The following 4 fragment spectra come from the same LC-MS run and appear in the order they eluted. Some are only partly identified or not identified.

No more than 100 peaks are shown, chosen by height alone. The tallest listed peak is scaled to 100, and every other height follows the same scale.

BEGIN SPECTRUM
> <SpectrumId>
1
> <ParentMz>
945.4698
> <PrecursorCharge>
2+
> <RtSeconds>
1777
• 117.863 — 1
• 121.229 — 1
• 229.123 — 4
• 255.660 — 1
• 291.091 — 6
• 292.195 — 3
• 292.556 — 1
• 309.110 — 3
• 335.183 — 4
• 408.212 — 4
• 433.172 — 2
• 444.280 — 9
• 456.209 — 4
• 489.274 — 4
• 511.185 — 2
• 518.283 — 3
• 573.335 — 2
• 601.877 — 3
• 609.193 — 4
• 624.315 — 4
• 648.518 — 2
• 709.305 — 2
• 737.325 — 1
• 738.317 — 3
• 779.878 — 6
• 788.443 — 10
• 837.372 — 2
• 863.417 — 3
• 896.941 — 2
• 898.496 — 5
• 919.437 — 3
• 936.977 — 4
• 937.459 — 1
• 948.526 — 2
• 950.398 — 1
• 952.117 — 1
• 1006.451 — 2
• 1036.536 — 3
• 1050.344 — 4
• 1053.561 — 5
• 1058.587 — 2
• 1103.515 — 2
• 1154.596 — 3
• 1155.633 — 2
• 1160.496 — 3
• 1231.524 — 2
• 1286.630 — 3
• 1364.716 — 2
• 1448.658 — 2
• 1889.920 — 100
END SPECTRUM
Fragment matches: nothing assigned
Candidate peptides: no confident match
Measured neutral mass: 1888.925 Da

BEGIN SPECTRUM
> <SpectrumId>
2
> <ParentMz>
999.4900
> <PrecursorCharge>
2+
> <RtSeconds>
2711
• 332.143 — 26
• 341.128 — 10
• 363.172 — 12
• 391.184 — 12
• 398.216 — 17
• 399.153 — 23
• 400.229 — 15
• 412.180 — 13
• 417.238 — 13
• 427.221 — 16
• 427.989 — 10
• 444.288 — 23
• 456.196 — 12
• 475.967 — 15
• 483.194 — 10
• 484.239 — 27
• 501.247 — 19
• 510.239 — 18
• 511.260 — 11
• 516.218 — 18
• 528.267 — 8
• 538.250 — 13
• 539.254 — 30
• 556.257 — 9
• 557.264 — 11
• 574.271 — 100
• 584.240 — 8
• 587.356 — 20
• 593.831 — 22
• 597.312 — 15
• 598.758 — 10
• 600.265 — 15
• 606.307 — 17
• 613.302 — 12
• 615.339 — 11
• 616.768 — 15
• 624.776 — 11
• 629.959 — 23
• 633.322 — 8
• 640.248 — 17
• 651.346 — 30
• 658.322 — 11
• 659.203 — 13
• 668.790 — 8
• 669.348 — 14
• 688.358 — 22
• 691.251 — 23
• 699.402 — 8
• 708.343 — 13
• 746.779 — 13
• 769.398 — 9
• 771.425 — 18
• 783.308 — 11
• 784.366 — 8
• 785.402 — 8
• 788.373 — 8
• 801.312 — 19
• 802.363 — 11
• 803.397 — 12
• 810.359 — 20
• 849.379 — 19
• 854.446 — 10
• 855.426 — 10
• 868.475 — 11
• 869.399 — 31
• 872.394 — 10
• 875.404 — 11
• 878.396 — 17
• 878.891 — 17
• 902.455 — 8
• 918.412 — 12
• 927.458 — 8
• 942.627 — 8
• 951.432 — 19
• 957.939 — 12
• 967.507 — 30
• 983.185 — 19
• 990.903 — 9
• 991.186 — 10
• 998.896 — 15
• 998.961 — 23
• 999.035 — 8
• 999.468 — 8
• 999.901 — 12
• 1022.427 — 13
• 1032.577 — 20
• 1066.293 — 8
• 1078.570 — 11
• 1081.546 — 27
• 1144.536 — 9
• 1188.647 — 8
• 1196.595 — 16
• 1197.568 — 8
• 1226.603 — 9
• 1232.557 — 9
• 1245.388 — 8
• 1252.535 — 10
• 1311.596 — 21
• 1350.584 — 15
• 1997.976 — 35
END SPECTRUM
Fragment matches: nothing assigned
Candidate peptides: unassigned
Measured neutral mass: 1996.965 Da

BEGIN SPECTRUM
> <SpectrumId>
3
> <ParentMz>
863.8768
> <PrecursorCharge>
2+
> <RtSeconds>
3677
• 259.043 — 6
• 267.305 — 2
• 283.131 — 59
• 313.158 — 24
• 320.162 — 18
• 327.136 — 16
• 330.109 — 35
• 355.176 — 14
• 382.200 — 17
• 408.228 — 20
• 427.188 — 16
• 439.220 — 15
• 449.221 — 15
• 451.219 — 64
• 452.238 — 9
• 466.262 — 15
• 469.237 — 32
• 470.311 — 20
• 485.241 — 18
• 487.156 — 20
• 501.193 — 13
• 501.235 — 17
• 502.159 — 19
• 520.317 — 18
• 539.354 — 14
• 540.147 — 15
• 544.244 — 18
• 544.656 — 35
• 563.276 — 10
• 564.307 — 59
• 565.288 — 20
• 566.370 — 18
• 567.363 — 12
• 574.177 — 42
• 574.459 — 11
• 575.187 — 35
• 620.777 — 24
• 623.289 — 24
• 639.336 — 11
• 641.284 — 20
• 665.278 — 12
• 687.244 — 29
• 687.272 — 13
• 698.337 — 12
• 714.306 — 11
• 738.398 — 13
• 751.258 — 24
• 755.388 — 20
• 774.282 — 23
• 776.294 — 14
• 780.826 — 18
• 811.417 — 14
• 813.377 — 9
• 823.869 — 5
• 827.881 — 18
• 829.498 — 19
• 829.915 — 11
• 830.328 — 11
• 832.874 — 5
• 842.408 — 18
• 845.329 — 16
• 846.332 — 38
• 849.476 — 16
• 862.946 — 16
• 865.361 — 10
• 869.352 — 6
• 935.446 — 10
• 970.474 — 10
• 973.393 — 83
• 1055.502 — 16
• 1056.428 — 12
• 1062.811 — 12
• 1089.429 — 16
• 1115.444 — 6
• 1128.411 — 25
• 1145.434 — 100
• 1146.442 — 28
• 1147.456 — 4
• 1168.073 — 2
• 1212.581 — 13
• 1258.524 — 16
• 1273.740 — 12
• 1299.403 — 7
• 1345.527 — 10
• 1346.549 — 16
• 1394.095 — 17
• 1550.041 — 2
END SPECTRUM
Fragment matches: nothing assigned
Candidate peptides: none found
Measured neutral mass: 1725.739 Da

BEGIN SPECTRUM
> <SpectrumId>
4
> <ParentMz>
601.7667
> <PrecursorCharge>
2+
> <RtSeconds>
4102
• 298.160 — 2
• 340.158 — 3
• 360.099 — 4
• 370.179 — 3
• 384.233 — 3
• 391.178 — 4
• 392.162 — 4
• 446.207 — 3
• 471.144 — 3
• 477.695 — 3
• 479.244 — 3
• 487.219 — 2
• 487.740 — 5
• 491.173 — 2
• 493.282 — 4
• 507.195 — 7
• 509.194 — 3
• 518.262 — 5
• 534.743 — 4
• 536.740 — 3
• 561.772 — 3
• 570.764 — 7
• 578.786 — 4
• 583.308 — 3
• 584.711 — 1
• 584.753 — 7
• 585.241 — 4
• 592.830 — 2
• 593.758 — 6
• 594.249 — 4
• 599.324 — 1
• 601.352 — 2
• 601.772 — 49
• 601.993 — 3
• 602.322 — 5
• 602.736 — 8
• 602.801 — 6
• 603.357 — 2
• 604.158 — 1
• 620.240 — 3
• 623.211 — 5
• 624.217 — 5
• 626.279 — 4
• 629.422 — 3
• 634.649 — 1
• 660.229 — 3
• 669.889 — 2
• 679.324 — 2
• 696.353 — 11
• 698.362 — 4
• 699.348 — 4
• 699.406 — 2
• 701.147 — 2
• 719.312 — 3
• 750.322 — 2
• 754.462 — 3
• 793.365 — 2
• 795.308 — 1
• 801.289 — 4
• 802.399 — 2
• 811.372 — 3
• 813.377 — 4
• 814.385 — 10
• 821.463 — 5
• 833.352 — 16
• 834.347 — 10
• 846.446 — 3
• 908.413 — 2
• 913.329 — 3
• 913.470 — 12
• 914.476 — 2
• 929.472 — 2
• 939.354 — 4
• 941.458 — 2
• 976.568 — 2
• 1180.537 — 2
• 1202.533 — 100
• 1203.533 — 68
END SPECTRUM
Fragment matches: nothing assigned
Candidate peptides: no confident match
Measured neutral mass: 1201.519 Da

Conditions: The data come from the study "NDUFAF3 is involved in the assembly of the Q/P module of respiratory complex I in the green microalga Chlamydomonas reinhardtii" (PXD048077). The sample material stems from Chlamydomonas reinhardtii. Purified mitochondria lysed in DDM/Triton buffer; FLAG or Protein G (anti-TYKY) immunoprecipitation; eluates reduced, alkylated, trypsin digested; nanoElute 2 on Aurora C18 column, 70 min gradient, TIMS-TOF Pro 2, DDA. Recorded for this sample: material: purified mitochondria; extract: immunoprecipitation eluate. The digest was prepared with trypsin. Instrument: Q Exactive.